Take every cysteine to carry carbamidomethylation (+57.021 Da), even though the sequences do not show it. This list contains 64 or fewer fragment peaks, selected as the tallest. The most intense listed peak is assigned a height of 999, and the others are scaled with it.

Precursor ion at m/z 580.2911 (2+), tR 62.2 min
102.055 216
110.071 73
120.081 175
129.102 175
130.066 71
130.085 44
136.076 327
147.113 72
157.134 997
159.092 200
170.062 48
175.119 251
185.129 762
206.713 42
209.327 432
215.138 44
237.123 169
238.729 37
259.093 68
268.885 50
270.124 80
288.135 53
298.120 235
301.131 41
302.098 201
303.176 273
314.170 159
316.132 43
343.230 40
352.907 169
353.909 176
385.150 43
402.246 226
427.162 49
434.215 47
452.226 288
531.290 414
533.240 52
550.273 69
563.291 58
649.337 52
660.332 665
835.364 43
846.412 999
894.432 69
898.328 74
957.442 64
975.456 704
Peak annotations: imm. E at 102.06 | a2 at 157.13 | imm. W at 159.09 | y1 at 175.12 | b2 at 185.13 | int. EE at 259.09 | y2 at 303.18 | b3 at 314.17 | y3 at 402.25 | y4 at 531.29 | y5 at 660.33 | y6 at 846.41 | y7-H2O at 957.44 | y7 at 975.46
Candidates, best first:
* ALEWEEVQR	0.99
Calculated monoisotopic mass: 1158.5669 Da
Precursor error: +0.6 ppm
Matched intensity: 62%
Bonds covered: 7 of 8
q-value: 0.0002
Precursor neutral mass: 1158.568 Da

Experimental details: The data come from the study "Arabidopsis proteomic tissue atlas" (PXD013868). Organism of origin: Arabidopsis thaliana. Protein digestion was performed with trypsin. Instrument and fragmentation method: Q Exactive HF, HCD.